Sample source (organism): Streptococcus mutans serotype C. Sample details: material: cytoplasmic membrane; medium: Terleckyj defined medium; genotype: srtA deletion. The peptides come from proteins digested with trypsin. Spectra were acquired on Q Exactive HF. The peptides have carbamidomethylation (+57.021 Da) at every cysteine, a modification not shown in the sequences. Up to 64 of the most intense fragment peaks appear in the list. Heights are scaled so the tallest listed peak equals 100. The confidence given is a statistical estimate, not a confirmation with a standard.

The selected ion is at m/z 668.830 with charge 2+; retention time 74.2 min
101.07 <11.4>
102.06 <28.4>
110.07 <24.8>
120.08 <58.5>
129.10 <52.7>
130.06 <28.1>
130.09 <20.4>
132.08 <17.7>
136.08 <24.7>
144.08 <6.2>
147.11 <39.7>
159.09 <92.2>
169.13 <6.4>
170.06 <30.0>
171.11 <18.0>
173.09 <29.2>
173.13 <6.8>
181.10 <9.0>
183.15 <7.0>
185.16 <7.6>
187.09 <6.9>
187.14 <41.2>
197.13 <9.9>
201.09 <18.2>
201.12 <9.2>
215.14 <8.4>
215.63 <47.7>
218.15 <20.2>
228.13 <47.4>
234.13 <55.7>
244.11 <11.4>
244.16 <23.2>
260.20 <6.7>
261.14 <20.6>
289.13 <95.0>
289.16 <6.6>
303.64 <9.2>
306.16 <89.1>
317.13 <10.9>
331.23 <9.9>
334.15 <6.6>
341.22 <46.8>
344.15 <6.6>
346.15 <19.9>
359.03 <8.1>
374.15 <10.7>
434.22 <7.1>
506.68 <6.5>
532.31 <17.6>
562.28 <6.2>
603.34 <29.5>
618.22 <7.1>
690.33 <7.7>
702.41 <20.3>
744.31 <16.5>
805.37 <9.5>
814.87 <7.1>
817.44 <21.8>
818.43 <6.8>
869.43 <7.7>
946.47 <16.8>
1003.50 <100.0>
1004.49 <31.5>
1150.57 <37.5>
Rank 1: WFGQ(+0.98)DVASNAIK
Confidence: almost certain, 99%
Mods: deamidation on Q4
Matched intensity: 40%
Bond coverage: 9 of 11
From protein: Amino acid ABC transporter substrate-binding protein (IGS65_002410, A0AAX1K3R8)
Position in protein: 265-276
Observed mass: 1335.645 Da
Order taken from the database: G3-Q4, S8-N9
What each peak is:
101.07 <11.4> [?]
102.06 <28.4> [?]
110.07 <24.8> [?]
120.08 <58.5> [imm F]
129.10 <52.7> [y1-H2O]
130.06 <28.1> [?]
130.09 <20.4> [y1-NH3]
132.08 <17.7> [?]
136.08 <24.7> [?]
144.08 <6.2> [?]
147.11 <39.7> [y1]
159.09 <92.2> [imm W]
169.13 <6.4> [?]
170.06 <30.0> [?]
171.11 <18.0> [?]
173.09 <29.2> [?]
173.13 <6.8> [?]
181.10 <9.0> [?]
183.15 <7.0> [?]
185.16 <7.6> [?]
187.09 <6.9> [?]
187.14 <41.2> [?]
197.13 <9.9> [?]
201.09 <18.2> [?]
201.12 <9.2> [?]
215.14 <8.4> [?]
215.63 <47.7> [?]
218.15 <20.2> [?]
228.13 <47.4> [?]
234.13 <55.7> [?]
244.11 <11.4> [?]
244.16 <23.2> [?]
260.20 <6.7> [y2]
261.14 <20.6> [?]
289.13 <95.0> [?]
289.16 <6.6> [?]
303.64 <9.2> [?]
306.16 <89.1> [a2]
317.13 <10.9> [?]
331.23 <9.9> [y3]
334.15 <6.6> [b2]
341.22 <46.8> [?]
344.15 <6.6> [int. ASNA]
346.15 <19.9> [?]
359.03 <8.1> [?]
374.15 <10.7> [?]
434.22 <7.1> [?]
506.68 <6.5> [?]
532.31 <17.6> [y5]
562.28 <6.2> [?]
603.34 <29.5> [y6]
618.22 <7.1> [b5-NH3]
690.33 <7.7> [?]
702.41 <20.3> [y7]
744.31 <16.5> [?]
805.37 <9.5> [?]
814.87 <7.1> [?]
817.44 <21.8> [y8]
818.43 <6.8> [?]
869.43 <7.7> [?]
946.47 <16.8> [?]
1003.50 <100.0> [y10]
1004.49 <31.5> [?]
1150.57 <37.5> [y11]